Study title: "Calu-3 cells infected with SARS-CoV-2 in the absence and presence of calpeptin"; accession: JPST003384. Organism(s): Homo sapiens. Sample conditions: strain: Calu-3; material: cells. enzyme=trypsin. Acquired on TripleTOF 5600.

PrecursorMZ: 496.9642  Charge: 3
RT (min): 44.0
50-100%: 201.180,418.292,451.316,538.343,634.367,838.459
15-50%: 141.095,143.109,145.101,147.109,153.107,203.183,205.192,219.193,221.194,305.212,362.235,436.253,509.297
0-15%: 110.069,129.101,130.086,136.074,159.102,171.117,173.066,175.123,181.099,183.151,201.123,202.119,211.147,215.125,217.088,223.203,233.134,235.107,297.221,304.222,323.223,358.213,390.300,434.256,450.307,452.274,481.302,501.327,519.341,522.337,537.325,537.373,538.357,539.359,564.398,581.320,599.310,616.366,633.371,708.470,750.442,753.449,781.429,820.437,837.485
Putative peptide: [iTRAQ8plex]-LTDFGLSK[iTRAQ8plex]
Confidence: low, 50%
Other possibilities: [iTRAQ8plex]-ITDFGLSK[iTRAQ8plex] (low, 50%)
The sequence fits with Ile and with Leu.
Neutral mass: 1487.871 Da
Peak annotations (best match): 305.212 is cleaved tag, 390.300 is a1, 418.292 is b1, 451.316 is y1, 501.327 is b2-H2O, 519.341 is b2, 538.357 is y2, 616.366 is b3-H2O, 634.367 is b3, 708.470 is y4, 781.429 is b4, 820.437 is b5-H2O, 838.459 is b5